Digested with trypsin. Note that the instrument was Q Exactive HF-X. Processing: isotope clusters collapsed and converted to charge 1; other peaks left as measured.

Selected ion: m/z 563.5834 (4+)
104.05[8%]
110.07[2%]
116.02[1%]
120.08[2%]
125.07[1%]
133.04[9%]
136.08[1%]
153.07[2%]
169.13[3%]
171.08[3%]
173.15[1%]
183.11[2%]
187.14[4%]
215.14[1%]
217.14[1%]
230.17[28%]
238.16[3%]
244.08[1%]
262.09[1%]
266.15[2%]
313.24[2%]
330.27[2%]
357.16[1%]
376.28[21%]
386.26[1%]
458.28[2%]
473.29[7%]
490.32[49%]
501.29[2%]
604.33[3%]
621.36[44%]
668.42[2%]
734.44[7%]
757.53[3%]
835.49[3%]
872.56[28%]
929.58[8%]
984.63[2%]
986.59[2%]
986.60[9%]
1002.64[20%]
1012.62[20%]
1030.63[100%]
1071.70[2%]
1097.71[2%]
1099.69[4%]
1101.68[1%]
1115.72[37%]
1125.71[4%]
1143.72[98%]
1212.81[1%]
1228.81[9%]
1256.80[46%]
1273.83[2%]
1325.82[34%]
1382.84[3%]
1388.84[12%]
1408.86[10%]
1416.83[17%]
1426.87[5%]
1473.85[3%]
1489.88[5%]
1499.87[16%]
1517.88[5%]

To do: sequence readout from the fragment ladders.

The precursor sits at m/z 563.5834 with charge 4+, so the neutral mass is 2250.304 Da.

y series, reading in from the C-terminus, initial value water plus a proton (19.018):
y1 376.28: +357.26 = K(+229.16)
y2 490.32: +114.04 = N
y3 621.36: +131.04 = M
y4 734.44: +113.08 = L/I
y5 835.49: +101.05 = T
Beyond the last y ion, up to the whole peptide (MH+): 1415.82 = unidentified residues

b ions in order from the N-terminus, measured from a proton (1.007):
b ion 757.53: +756.52 = unidentified residues
b ion 872.56: +115.03 = D
b ion 929.58: +57.02 = G
b ion 1030.63: +101.05 = T
b ion 1143.72: +113.09 = L/I
b ion 1256.80: +113.08 = L/I
b ion 1416.83: +160.03 = C(+57.02)
b ion 1517.88: +101.05 = T

The steps fix {756.52}DGTLLC(cam)TLMNK(tmt), where a mass stands for residues that they leave open. Each L may be isoleucine.

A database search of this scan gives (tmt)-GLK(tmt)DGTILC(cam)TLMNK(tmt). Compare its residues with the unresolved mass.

(tmt)-GLK(tmt) weighs 756.526, for the gap of 756.52.
Its calculated mass is 2250.305 Da, and the precursor gives 2250.304.

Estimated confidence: very high, 99%
Fragment annotation:
104.05 → M immonium
133.04 → C(cam) immonium
187.14 → int. TI-CO
215.14 → int. TI
230.17 → cleaved tag
244.08 → int. C(cam)T-H2O
262.09 → int. C(cam)T
376.28 → y1+
473.29 → y2-NH3+
490.32 → y2+
604.33 → y3-NH3+
621.36 → y3+
734.44 → y4+
757.53 → b3+
835.49 → y5+
872.56 → b4+
929.58 → b5+
1002.64 → a6+
1012.62 → b6-H2O+
1030.63 → b6+
1115.72 → a7+
1125.71 → b7-H2O+
1143.72 → b7+
1228.81 → a8+
1256.80 → b8+
1388.84 → a9+
1416.83 → b9+
1489.88 → a10+
1499.87 → b10-H2O+
1517.88 → b10+